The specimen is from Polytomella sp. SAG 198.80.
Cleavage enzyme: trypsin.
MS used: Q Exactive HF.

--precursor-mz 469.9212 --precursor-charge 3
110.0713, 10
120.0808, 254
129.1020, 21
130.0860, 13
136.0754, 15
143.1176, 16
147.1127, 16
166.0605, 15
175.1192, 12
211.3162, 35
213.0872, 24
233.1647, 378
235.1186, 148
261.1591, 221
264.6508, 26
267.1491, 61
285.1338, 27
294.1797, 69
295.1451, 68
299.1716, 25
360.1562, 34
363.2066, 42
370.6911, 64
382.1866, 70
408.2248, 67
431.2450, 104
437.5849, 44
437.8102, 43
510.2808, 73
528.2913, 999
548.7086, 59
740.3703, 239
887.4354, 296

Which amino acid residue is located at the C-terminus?
Lysine, i.e. K.

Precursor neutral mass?
The expression (m/z − 1.00728) × 3 evaluates to 1406.742 Da.

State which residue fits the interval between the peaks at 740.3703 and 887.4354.
It works out to 147.0651, which fits phenylalanine (F) (residue mass 147.0684).

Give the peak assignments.
147.1127 -> y1 +K, 294.1797 -> y2 +F, 431.2450 -> y3 +H, 528.2913 -> y4 +P, 264.6508 -> y4^2, 740.3703 -> y6 +PD, 370.6911 -> y6^2, 887.4354 -> y7 +F, 261.1591 -> b2 +LF, 408.2248 -> b3 +F, 129.1020 -> y1-H2O, 130.0860 -> y1-NH3, 510.2808 -> y4-H2O, 233.1647 -> a2, 213.0872 -> int. PD, 235.1186 -> int. PH, 267.1491 -> int. FF-CO, 285.1338 -> int. HF, 295.1451 -> int. FF, 360.1562 -> int. FPD, 382.1866 -> int. PHF, 110.0713 -> imm(H), 120.0808 -> imm(F)

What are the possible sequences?
LFFLFPDPHFK
Probability correct: 99%